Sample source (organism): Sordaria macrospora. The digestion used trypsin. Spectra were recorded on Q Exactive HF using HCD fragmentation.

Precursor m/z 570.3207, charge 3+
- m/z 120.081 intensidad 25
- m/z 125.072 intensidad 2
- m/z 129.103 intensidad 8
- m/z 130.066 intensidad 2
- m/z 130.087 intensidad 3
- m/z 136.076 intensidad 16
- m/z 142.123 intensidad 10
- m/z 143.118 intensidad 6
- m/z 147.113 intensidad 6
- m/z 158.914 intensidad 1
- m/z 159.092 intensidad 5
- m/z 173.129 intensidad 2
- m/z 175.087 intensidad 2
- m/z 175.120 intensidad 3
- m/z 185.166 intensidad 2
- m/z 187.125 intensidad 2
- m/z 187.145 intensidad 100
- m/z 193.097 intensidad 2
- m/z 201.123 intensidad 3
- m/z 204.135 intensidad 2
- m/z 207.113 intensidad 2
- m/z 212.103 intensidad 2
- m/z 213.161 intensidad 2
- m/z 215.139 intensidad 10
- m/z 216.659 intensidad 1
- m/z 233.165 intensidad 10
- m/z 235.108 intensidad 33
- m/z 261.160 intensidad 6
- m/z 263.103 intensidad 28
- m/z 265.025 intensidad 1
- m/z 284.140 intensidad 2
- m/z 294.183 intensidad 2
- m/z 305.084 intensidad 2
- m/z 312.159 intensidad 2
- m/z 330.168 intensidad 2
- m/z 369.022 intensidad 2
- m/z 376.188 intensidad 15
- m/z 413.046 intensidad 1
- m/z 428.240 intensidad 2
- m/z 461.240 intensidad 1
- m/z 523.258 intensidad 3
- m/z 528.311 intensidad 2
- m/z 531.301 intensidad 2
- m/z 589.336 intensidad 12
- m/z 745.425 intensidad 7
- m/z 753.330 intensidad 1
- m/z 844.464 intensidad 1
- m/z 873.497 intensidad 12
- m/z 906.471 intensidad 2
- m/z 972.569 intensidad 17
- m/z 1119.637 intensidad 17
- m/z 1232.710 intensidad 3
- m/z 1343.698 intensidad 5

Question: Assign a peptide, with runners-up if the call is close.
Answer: TIDFLFVQRPPTFK - very strong, 99%

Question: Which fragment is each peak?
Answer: 187.145 a2+, 235.108 int(DF-CO), 263.103 int(DF), 120.081 immonium F, 1119.637 y9+, 972.569 y8+, 376.188 int(IDF), 873.497 y7+, 589.336 y5+, 215.139 b2+, 233.165 int(FL-CO), 129.103 y1-H2O+, 745.425 y6+, 261.160 int(FL), 147.113 y1+, 1232.710 y10+, 523.258 int(DFLF), 130.087 y1-NH3+, 330.168 b3+, 294.183 y2+, 312.159 b3-H2O+, 428.240 y7-H2O++

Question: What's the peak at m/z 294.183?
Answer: The signal at m/z 294.183 is annotated y2+: the last 2 residues (FK), charge 1+.